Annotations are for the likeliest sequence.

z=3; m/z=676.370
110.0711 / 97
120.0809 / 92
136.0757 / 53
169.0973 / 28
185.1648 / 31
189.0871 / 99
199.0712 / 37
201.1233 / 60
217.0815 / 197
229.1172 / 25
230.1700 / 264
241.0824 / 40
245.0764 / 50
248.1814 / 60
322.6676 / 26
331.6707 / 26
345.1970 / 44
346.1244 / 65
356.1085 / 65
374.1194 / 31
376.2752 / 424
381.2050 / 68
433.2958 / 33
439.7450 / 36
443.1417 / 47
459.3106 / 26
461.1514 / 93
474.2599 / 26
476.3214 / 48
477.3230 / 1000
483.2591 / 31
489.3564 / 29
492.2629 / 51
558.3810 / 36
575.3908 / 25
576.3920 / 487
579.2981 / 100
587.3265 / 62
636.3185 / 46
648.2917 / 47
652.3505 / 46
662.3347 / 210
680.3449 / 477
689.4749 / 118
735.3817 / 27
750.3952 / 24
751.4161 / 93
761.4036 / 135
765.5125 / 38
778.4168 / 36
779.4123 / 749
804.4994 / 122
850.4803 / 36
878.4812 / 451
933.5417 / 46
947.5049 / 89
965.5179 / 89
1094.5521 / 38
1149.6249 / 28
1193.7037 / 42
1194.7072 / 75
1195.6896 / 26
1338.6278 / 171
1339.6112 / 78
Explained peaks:
y1 376.2752
y2 477.3230
y3 576.3920
y4 689.4749
y5 804.4994
y6 933.5417
y8 1149.6249
b1 345.1970
b2 492.2629
b3 579.2981
b4 680.3449
b5 779.4123
b6 878.4812
b7 965.5179
b8 1094.5521
b10 1338.6278
y2-H2O 459.3106
y3-H2O 558.3810
b2-H2O 474.2599
b4-H2O 662.3347
b5-H2O 761.4036
b7-H2O 947.5049
a4 652.3505
a5 751.4161
a6 850.4803
internal ST 189.0871
internal SE-H2O 199.0712
internal TV 201.1233
internal SE 217.0815
internal DL 229.1172
internal ED 245.0764
internal SEE 346.1244
internal EED-H2O 356.1085
internal EED 374.1194
internal SEED 461.1514
imm(F) 120.0809
cleaved tag 230.1700
Candidate: [+229.1629]-DFSTVVSEEDLVTK[+229.1629]
Confidence: 99%
Modified residues: a TMT 6/10/11-plex tag on the N-terminus and a TMT 6/10/11-plex tag on K14
Elemental formula: C84[13C]8H149N17[15N]2O31
Calculated mass: 2026.0876 Da
Share of listed intensity explained: 84%
Bond coverage: 13 of 13
Source protein: Retinol-binding protein 3 (RBP3, P10745)
Position in protein: 358-371
Organism: Homo sapiens
Observed mass: 2026.088 Da
Peptide ends: one end was not made by the enzyme
Order taken from the database: none

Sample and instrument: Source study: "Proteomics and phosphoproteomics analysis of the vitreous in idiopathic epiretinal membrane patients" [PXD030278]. The sample analysed here came from Homo sapiens. Conditions of this sample: material: vitreous humor. enzyme=trypsin. The instrument in this experiment was Orbitrap Exploris 480; ions were fragmented by HCD.